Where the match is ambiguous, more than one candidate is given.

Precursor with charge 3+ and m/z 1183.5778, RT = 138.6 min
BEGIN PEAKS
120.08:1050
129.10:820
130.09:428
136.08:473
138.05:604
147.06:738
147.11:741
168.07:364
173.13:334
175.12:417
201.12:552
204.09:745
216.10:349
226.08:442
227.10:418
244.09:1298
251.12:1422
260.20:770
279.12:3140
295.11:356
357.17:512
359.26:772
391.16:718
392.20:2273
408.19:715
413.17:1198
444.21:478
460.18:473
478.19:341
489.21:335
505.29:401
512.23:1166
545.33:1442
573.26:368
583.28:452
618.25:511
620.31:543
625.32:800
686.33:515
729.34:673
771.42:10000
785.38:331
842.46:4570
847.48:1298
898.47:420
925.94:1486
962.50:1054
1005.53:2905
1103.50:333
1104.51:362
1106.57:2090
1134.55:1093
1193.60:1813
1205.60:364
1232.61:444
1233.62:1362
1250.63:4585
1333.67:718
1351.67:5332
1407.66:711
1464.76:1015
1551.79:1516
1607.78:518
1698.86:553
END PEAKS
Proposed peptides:
1) MFIIDKVDGDVC(+71.04)SLNEFSITGSTYAPEGEVLK	75%
Measured neutral mass: 3547.712 Da
Peak annotations:
mz,ion
120.08,imm. F
129.10,y1-H2O
130.09,y1-NH3
136.08,imm. Y
147.11,y1
173.13,int. SL-CO
201.12,int. SL
216.10,int. NE-CO
226.08,int. NE-H2O
227.10,int. PE
244.09,int. NE
251.12,a2
260.20,y2
279.12,b2
359.26,y3
391.16,int. NEF
392.20,b3
413.17,int. PEGE
444.21,int. SLNE
478.19,int. NEFS
489.21,int. C(+71.04)SLN
505.29,b4
512.23,int. PEGEV
545.33,y5
620.31,b5
625.32,int. PEGEVL
771.42,y7
842.46,y8
847.48,b7
925.94,b16 2+
962.50,b8
1005.53,y9
1106.57,y10
1134.55,b10
1193.60,y11
1232.61,y12-H2O
1233.62,b11
1250.63,y12
1333.67,y13-H2O
1351.67,y13
1407.66,b12
1464.76,y14
1551.79,y15
1607.78,b14
1698.86,y16

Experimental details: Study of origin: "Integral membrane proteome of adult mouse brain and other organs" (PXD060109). The sample was prepared from Mus musculus. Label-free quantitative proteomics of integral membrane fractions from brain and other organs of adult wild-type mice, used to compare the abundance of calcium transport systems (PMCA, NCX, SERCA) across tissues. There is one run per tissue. Sample details: genotype: wild type; material: skeletal muscle; extract: integral membrane fraction (carbonate-extracted); time: adult. Proteins were subjected to digestion with trypsin.